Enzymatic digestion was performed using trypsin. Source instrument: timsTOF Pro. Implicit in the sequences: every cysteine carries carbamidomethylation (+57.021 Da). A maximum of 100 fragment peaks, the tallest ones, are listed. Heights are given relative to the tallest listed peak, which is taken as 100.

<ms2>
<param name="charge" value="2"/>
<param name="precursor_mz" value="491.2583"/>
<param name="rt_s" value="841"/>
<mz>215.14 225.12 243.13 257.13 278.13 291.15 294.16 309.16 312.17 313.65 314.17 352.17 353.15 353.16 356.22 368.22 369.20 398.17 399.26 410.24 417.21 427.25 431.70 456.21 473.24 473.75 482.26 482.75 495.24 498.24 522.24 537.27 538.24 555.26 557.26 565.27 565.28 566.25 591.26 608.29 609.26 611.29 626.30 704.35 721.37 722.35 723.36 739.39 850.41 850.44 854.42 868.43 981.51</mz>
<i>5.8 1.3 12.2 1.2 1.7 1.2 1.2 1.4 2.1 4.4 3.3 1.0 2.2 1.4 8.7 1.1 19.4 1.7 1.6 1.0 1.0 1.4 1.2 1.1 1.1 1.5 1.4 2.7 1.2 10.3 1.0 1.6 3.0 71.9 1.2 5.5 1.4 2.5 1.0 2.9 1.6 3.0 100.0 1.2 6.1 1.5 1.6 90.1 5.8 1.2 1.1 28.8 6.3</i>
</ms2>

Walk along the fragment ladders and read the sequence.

The precursor has m/z 491.2583 and charge 2+, which gives a neutral mass of 980.502 Da.

y series read C-terminus first; origin at water plus a proton (19.018):
y2 312.17: +293.15 = a gap that could be H + R
y3 369.20: +57.03 = G
y4 498.24: +129.04 = E
y5 555.26: +57.02 = G
y6 626.30: +71.04 = A
y7 739.39: +113.09 = L/I
y8 868.43: +129.04 = E
Intact peptide (MH+) less the final y ion: 113.08 = L/I

The b ladder begins at 1.007 (a proton) and is read from the N-terminus:
b2 243.13: +242.12 = a gap that could be E + L/I, or K + N
b3 356.22: +113.09 = L/I
b4 427.25: +71.03 = A

Combined: LELAGEG(293.15 Da). These steps give only the mass of each gap. I and L are not distinguished.

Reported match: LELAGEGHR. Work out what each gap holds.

293.15 = HR (calculated 293.160)
Peptide mass: 980.504 Da (calculated).

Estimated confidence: confident
Assignments: 312.17 (y2), 369.20 (y3), 498.24 (y4), 555.26 (y5), 278.13 (y5 2+), 626.30 (y6), 313.65 (y6 2+), 739.39 (y7), 868.43 (y8), 243.13 (b2), 356.22 (b3), 427.25 (b4), 352.17 (y3-NH3), 538.24 (y5-NH3), 608.29 (y6-H2O), 609.26 (y6-NH3), 721.37 (y7-H2O), 722.35 (y7-NH3), 850.41 (y8-H2O), 215.14 (a2), 482.26 (p-H2O 2+), 482.75 (p-NH3 2+), 981.51 (p), 314.17 (internal ELA)